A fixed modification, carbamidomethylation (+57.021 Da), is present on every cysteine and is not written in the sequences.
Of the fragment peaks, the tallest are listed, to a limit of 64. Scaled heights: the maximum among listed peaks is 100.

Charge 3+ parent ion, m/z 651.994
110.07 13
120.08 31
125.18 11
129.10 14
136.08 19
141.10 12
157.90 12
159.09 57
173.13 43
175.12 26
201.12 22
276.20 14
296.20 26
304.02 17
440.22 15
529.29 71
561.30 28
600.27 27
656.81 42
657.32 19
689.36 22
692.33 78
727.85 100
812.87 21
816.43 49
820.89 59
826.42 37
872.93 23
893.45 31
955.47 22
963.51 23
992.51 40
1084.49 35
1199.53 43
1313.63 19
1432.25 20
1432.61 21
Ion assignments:
175.12  y1
561.30  y5
689.36  y6
826.42  y7
955.47  y8
1084.49  y9
1199.53  y10
600.27  y10^2
656.81  y11^2
692.33  y12^2
727.85  y13^2
820.89  y14^2
201.12  b2
296.20  b3-H2O
173.13  a2
110.07  imm. H
159.09  imm. W
Assignment: LSLWAALDEEHQGEISR - firm
Mods: none
Theoretical neutral mass: 1952.9592 Da
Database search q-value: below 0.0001
Species: Toxoplasma gondii
Further peaks fit a co-eluting peptide: LPPREDGAGVFSSLPAWR, charge 3, m/z 652.34; its peaks: y4 529.29, y7 816.43, b9 893.45, y8 963.51, b10 992.51

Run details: The biological material was derived from Toxoplasma gondii ME49. The sample: strain: ME49; extract: in-gel tryptic digest. The proteins had been digested by trypsin. MS/MS acquired on Orbitrap Eclipse.